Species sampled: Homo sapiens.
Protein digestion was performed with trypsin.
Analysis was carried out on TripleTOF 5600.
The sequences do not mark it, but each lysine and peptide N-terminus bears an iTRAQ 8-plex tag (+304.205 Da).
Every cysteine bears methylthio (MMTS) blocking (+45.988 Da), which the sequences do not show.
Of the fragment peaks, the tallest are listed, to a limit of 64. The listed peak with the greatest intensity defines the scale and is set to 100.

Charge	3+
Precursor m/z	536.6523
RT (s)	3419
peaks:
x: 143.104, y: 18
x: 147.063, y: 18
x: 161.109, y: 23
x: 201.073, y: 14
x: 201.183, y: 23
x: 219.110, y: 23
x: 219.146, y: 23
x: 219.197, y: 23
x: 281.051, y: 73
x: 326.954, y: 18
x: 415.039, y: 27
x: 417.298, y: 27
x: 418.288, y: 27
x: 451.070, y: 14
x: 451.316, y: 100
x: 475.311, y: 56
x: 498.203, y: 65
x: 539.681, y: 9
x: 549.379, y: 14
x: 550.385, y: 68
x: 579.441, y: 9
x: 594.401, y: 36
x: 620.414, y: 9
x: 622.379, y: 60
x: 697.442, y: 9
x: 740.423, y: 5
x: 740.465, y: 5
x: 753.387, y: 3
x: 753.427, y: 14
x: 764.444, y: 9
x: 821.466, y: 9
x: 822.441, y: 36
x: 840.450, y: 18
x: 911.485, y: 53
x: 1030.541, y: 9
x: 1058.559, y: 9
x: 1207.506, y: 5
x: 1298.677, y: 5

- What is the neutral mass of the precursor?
  The neutral mass is 1606.935 Da, from (m/z − 1.00728) × 3.

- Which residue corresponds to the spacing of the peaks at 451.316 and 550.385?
  Between the peaks lies a gap of 99.069, matching valine (V), for which the residue mass is 99.068.

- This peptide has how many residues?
  Peptide length = 9 residues.

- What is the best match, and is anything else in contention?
  LGFMSAFVK, very strong

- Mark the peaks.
  m/z 219.110: internal AF
m/z 418.288: b1
m/z 451.316: y1
m/z 475.311: b2
m/z 550.385: y2
m/z 594.401: a3
m/z 622.379: b3
m/z 697.442: y3
m/z 753.427: b4
m/z 822.441: b5-H2O
m/z 840.450: b5
m/z 911.485: b6
m/z 1058.559: b7

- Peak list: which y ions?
  y1, y2 and y3.

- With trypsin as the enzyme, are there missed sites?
  It has none.

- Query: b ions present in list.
  b1, b2, b3, b4, b5, b6 and b7.